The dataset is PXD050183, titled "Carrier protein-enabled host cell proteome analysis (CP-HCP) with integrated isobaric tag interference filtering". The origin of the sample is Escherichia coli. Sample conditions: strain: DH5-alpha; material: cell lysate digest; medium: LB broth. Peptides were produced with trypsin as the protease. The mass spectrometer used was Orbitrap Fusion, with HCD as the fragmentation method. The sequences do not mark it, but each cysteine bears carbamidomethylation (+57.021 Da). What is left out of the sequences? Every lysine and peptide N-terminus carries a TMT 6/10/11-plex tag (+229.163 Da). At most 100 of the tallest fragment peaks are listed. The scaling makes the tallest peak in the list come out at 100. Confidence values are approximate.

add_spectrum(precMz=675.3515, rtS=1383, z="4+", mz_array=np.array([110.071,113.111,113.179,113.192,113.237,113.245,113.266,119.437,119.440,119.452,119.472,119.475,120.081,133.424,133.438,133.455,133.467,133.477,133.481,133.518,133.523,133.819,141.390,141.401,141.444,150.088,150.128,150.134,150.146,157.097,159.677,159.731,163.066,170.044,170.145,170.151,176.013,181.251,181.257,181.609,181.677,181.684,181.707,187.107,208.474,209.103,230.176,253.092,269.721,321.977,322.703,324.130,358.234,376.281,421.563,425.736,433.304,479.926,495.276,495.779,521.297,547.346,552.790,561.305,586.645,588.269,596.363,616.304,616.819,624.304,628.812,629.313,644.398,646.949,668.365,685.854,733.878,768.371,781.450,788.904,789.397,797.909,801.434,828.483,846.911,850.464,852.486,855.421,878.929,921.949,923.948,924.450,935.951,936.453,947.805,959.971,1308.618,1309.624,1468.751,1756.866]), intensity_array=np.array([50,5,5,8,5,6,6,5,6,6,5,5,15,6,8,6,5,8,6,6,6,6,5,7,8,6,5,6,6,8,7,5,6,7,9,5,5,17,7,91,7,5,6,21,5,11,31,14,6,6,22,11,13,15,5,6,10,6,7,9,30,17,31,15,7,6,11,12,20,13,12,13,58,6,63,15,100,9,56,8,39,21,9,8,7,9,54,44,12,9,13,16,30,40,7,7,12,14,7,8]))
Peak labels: 376.281 (y1), 547.346 (y3), 644.398 (y4), 322.703 (y4^2), 828.483 (y6), 628.812 (y9^2), 733.878 (y11^2), 797.909 (y12^2), 855.421 (y13^2), 923.948 (y14^2), 616.304 (y14^3), 358.234 (b1), 521.297 (b2), 668.365 (b3), 781.450 (b4), 852.486 (b5), 495.276 (b6^2), 552.790 (b7^2), 616.819 (b8^2), 1756.866 (b12), 878.929 (b12^2), 935.951 (b13^2), 788.904 (y12-18^2), 789.397 (y12-17^2), 846.911 (y13-17^2), 209.103 (AH internal), 253.092 (HD internal), 324.130 (AHD internal), 110.071 (imm H), 120.081 (imm F), 629.313 (y9^2 isotope), 924.450 (y14^2 isotope), 936.453 (b13^2 isotope)
Putative peptide: QYFIAHDQPIYENPSPGNK + a sodium ion in place of a proton (+21.982 Da) (site open) (strong, 90%)
Organism: Escherichia coli; Precursor neutral mass: 2697.377 Da